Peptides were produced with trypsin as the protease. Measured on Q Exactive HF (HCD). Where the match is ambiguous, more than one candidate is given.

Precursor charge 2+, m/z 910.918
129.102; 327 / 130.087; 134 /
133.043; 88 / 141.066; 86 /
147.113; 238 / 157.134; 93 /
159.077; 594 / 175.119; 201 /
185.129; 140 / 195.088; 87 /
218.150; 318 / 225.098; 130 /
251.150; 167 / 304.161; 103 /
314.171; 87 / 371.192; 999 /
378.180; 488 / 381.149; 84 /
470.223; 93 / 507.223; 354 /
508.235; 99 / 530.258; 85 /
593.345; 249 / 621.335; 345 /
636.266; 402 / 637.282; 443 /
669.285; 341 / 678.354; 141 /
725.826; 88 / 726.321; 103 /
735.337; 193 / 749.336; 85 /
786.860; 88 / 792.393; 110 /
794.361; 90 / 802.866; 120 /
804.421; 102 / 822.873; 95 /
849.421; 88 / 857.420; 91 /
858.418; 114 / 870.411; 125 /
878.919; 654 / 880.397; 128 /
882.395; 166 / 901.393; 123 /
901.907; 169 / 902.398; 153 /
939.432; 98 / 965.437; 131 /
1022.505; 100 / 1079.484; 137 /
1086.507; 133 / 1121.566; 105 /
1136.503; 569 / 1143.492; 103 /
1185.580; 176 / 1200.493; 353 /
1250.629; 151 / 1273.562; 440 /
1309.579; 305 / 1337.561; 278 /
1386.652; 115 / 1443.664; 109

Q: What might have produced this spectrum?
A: {"LAE[Carbamidomethyl]LHGNM[Oxidation]FVEEC[Carbamidomethyl]AK": "strong", "[Carbamidomethyl]-LAELHGNM[Oxidation]FVEEC[Carbamidomethyl]AK": "very weak"}

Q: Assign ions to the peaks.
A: b_3 371.19 | precursor-CH4SO^2 878.92 | y_10-CH4SO 1136.50 | y_3 378.18 | y_11-CH4SO^2 637.28 | y_11-CH4SO 1273.56 | y_5 636.27 | y_4 507.22 | y_10 1200.49 | b_5 621.34 | y_11^2 669.29 | y_1-H2O 129.10 | y_2 218.15 | y_11 1337.56 | y_1 147.11 | y_6 735.34 | b_10 1185.58 | precursor-H2O^2 901.91 | internal-LH 251.15 | y_7 882.40 | precursor-NH3^2 902.40 | b_6 678.35 | b_2 185.13 | y_9-CH4SO 1079.48 | y_1-NH3 130.09 | b_9 1086.51 | y_8-CH4SO 965.44 | y_12-CH4SO 1386.65 | b_7 792.39 | b_12 1443.66 | b_10-CH4SO 1121.57 | y_12^2+i 726.32 | y_9 1143.49 | b_9-CH4SO 1022.51 | b_8 939.43 | a_2 157.13 | b_8^2 470.22 | immonium C(cam) 133.04 | y_12^2 725.83 | internal-HG 195.09

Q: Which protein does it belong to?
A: NAD-dependent protein deacylase sirtuin-6 (SIRT6, Q8N6T7), residues 129 to 143.

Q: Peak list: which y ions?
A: y1, y2, y3, y4, y5, y6, y7, y9, y10, y11 and y12.

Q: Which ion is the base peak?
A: You are looking at b_3 at m/z 371.192, which corresponds to the first 3 residues (LAE), charge 1+.

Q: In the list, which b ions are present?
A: b2, b3, b5, b6, b7, b8, b9, b10 and b12.